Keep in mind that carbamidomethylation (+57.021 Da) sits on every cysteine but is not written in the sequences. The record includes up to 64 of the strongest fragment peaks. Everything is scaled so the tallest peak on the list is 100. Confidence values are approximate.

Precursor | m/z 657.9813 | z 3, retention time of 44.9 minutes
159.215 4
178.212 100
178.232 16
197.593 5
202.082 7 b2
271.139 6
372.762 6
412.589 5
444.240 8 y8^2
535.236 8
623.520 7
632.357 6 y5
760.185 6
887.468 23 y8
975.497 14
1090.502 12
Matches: {"NSDPWAASQQPASSAGK[+114.0429]R": "60%"}
Precursor neutral mass: 1970.922 Da

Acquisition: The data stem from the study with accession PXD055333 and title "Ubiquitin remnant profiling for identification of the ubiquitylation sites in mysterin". Organism: Homo sapiens. Experimental condition: strain: HEK293T; material: cells; genotype: mysterin RING finger mutant (H4014N) overexpression; extract: K-ε-GG ubiquitin remnant peptide enrichment. Peptides were generated by digestion with trypsin. For these measurements the instrument was Orbitrap Fusion Lumos and fragmentation was done by HCD.